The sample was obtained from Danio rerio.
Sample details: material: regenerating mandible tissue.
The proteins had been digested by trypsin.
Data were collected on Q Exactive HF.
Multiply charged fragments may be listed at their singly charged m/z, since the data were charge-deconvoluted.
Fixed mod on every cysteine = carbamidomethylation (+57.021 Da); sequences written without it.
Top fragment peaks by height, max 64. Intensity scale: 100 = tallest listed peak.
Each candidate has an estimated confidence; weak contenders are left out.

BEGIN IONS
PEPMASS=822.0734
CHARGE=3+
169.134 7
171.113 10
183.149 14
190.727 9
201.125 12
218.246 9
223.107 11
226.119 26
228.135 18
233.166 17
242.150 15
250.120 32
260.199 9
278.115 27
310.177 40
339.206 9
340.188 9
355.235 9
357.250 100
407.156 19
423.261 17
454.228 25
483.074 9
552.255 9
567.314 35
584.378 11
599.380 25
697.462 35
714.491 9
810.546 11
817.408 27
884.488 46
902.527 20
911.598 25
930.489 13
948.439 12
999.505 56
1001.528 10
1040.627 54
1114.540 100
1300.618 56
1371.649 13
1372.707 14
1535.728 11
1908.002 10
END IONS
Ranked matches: {"YSPVEQLLYAWDDGYQILYK": 0.90}
PTMs: none
Molecular formula: C118H166N24O34
Calculated mass: 2463.1998 Da
Precursor mass error: -0.6 ppm
Intensity explained: 43%
From protein: Olfactomedin-like protein 3A (olfml3a, Q29RB4)
Residues: 362-381
Taxon: Danio rerio
Measured neutral mass: 2463.198 Da
What each peak is: 310.177 [y2 +YK], 423.261 [y3 +L], 884.488 [y7], 999.505 [y8 +D], 1114.540 [y9 +D], 1300.618 [y10 +W], 1371.649 [y11 +A], 817.408 [b7], 930.489 [b8 +L], 223.107 [a2], 355.235 [internal-QLL], 454.228 [internal-PVEQ], 567.314 [internal-PVEQL]